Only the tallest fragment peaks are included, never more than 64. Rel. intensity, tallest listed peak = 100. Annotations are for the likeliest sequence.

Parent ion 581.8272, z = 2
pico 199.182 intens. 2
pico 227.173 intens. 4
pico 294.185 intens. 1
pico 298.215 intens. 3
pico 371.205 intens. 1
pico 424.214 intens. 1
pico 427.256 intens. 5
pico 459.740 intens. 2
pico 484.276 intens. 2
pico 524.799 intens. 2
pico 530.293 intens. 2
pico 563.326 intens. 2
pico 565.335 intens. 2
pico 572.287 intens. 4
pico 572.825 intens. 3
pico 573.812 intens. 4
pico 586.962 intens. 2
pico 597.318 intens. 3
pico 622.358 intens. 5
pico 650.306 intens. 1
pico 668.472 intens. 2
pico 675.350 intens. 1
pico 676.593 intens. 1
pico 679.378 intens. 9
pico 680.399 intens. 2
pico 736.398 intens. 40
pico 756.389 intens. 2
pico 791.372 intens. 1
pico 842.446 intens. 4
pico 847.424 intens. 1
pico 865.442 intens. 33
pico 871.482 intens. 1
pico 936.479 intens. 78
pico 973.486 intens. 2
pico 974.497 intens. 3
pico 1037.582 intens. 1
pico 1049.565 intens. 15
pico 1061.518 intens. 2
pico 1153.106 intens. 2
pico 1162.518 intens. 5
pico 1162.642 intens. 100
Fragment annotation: y2 +FK 294.185, y4 +AK[+72.0211] 565.335, y5 +G 622.358, y6 +G 679.378, y7 +G 736.398, y8 +E 865.442, y9 +A 936.479, y10 +L 1049.565, b2 +IL 227.173, b3 +A 298.215, b4 +E 427.256, b5 +G 484.276, y8-H2O 847.424, y8-H2O 2+ 424.214, y9-H2O 2+ 459.740, a2 199.182, prec-H2O 2+ 572.825, prec 1162.642
Hits:
  ILAEGGGAK[+72.0211]FK - fairly high
PTMs: lactylation on K9
Calculated mass: 1161.6394 Da
Explained intensity: 86%
Bonds covered: 8 of 10
Protein's organism: Mus musculus

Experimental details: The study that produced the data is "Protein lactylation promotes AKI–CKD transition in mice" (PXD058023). Species: Mus musculus. Digestion of the proteins employed trypsin. Analysis was carried out on timsTOF Pro. Note that fragments of known charge are reported as if singly charged.